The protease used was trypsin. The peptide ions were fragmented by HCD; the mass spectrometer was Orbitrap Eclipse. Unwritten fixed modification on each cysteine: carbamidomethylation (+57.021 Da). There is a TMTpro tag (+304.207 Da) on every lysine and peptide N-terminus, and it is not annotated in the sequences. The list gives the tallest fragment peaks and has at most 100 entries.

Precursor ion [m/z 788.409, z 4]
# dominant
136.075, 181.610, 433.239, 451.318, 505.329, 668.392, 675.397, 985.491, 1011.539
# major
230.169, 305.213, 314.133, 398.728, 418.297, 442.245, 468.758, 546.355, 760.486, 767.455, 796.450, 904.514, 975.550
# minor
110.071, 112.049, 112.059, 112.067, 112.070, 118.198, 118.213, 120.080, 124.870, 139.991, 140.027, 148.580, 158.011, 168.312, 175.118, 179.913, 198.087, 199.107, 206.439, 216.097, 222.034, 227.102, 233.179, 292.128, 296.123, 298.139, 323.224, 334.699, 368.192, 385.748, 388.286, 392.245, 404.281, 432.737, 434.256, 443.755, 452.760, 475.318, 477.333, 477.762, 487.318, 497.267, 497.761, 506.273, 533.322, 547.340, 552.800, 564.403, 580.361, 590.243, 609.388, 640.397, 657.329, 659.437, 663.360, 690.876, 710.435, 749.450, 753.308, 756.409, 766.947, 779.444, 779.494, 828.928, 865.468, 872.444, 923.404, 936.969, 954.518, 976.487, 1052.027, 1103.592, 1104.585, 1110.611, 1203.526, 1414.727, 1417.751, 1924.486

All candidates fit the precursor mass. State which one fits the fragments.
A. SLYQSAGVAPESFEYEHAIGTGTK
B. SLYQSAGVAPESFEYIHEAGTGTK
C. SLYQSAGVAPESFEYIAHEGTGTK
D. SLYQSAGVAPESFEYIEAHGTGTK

Answer: D, SLYQSAGVAPESFEYIEAHGTGTK. Matching b and y ions: 17 for A, 19 for B, 19 for C and 22 for D.

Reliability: secure
Peak identities: 110.071 (H immonium), 120.080 (F immonium), 136.075 (Y immonium), 198.087 (internal-QS-H2O), 199.107 (internal-PE-CO), 216.097 (internal-QS), 227.102 (internal-PE), 292.128 (internal-YQ), 296.123 (internal-PES-H2O), 298.139 (internal-APE), 305.213 (intact tag), 314.133 (internal-PES), 392.245 (b1), 443.755 (y6-H2O 2+), 451.318 (y1), 452.760 (y6 2+), 477.333 (a2), 487.318 (b2-H2O), 505.329 (b2), 552.800 (y8 2+), 590.243 (internal-PESFE), 609.388 (y3), 640.397 (a3), 657.329 (y15 3+), 668.392 (b3), 690.876 (y10 2+), 710.435 (y4), 749.450 (y5-H2O), 753.308 (internal-PESFEY), 767.455 (y5), 796.450 (b4), 828.928 (y12 2+), 865.468 (b5-H2O), 872.444 (y13 2+), 904.514 (y6), 936.969 (y14 2+), 954.518 (b6), 975.550 (y7), 976.487 (y15-H2O 2+), 985.491 (y15 2+), 1011.539 (b7), 1104.585 (y8), 1110.611 (b8)